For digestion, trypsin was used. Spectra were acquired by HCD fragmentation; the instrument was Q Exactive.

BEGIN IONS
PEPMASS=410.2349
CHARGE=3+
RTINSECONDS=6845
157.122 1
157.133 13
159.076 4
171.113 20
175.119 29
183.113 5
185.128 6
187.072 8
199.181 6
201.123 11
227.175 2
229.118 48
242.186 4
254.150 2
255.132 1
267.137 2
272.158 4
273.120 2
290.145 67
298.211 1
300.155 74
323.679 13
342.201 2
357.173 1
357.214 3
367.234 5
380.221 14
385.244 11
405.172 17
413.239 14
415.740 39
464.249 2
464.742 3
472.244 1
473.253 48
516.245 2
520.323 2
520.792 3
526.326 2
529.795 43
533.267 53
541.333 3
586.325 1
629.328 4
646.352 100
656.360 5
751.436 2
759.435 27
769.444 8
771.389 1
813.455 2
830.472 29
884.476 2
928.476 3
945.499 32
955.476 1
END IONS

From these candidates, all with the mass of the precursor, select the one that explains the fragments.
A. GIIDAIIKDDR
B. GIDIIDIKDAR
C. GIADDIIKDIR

Answer: A (GIIDAIIKDDR).

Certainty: very strong, 99%
Annotated peaks:
* 646.352 = y5+
* 300.155 = internal IDA
* 290.145 = y2+
* 533.267 = y4+
* 229.118 = internal ID
* 473.253 = y8++
* 529.795 = y9++
* 415.740 = y7++
* 945.499 = y8+
* 830.472 = y7+
* 175.119 = y1+
* 759.435 = y6+
* 171.113 = b2+
* 405.172 = y3+
* 413.239 = internal IIDA
* 380.221 = y6++
* 157.133 = internal AI-CO
* 323.679 = y5++
* 201.123 = internal ID-CO
* 187.072 = internal DA
* 199.181 = internal II-CO
* 185.128 = internal AI
* 159.076 = internal DA-CO
* 242.186 = internal IK
* 629.328 = y5-NH3+
* 464.742 = y8-NH3++
* 357.214 = internal IKD
* 520.792 = y9-H2O++
* 928.476 = y8-NH3+
* 516.245 = y4-NH3+
* 267.137 = y4++
* 227.175 = internal II
* 342.201 = internal IID
* 464.249 = y8-H2O++
* 273.120 = y2-NH3+
* 298.211 = internal AII